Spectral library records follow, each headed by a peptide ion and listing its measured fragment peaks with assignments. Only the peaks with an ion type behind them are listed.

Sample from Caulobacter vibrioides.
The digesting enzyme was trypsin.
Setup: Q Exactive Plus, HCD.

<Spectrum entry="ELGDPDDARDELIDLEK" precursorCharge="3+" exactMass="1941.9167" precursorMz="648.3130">
<mz_array>147.113 173.056 201.123 215.139 225.123 229.118 243.133 258.145 276.155 328.114 389.239 397.171 504.263 601.326 658.838 716.349 755.875 764.877 850.903</mz_array>
<intensity_array>19 5 4 55 35 4 5 16 15 9 13 8 11 24 14 12 4 100 21</intensity_array>
<assignment>"y1" "internal GD" "internal ID-CO" "a2" "b2-H2O" "internal ID" "b2" "y2-H2O" "y2" "internal DPD" "y3" "b4-H2O" "y4" "y10 2+" "y11 2+" "y12 2+" "y13-H2O 2+" "y13 2+" "y15 2+"</assignment>
</Spectrum>
Reliability: 99%

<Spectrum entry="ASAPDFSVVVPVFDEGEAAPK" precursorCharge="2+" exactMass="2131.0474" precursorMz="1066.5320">
<mz_array>213.086 230.112 244.166 284.125 360.155 386.238 447.188 546.257 572.307 645.323 701.341 775.356 856.417 1159.562 1258.628 1357.693 1456.768 1543.780</mz_array>
<intensity_array>32 6 16 5 25 6 16 7 6 16 7 5 7 100 48 39 6 9</intensity_array>
<assignment>"internal PD" "b3" "y2" "internal APD" "internal PDF" "y4" "internal PDFS" "internal PDFSV" "y6" "internal PDFSVV" "y7" "b8" "b9-H2O" "y11" "y12" "y13" "y14" "y15"</assignment>
</Spectrum>
Reliability: 99%